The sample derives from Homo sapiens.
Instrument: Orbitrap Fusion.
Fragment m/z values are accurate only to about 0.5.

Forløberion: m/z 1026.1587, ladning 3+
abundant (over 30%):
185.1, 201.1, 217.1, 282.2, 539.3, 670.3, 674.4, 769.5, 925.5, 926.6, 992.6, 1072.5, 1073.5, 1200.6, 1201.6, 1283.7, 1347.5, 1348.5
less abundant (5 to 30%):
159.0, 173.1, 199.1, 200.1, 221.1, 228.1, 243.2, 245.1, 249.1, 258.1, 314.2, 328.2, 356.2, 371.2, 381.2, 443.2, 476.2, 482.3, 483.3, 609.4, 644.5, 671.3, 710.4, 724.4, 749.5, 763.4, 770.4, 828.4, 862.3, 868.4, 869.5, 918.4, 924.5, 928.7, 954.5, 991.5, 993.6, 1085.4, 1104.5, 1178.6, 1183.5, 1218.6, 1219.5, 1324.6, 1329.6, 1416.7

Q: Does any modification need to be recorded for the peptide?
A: Yes, this peptide has a heavy SILAC label on K6 and a heavy SILAC label on R27.

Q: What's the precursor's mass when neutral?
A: Neutral mass: 3075.454 Da; formula: (m/z − 1.00728) × 3.

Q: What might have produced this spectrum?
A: MLSELK[Label:13C(6)15N(2)]DEYDDLAESEQFGVVMGTVPR[Label:13C(6)15N(4)] - near certain, 99%

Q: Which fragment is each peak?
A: 185.1 y1; 282.2 y2; 381.2 y3; 482.3 y4; 539.3 y5; 670.3 y6; 769.5 y7; 868.4 y8; 925.5 y9; 1072.5 y10; 1200.6 y11; 1329.6 y12; 245.1 b2; 710.4 b6; 356.2 b6 2+; 954.5 b8; 1347.5 b11; 674.4 b11 2+; 1183.5 y11-NH3; 314.2 b3-H2O; 443.2 b4-H2O; 217.1 a2; 1416.7 y13 or y25 2+; 671.3 y6 isotope; 770.4 y7 isotope; 869.5 y8 isotope; 926.6 y9 isotope; 1073.5 y10 isotope; 1201.6 y11 isotope

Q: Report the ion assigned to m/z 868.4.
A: The peak at m/z 868.4 comes from y8, that is, the last 8 residues (VVMGTVPR), charge 1+.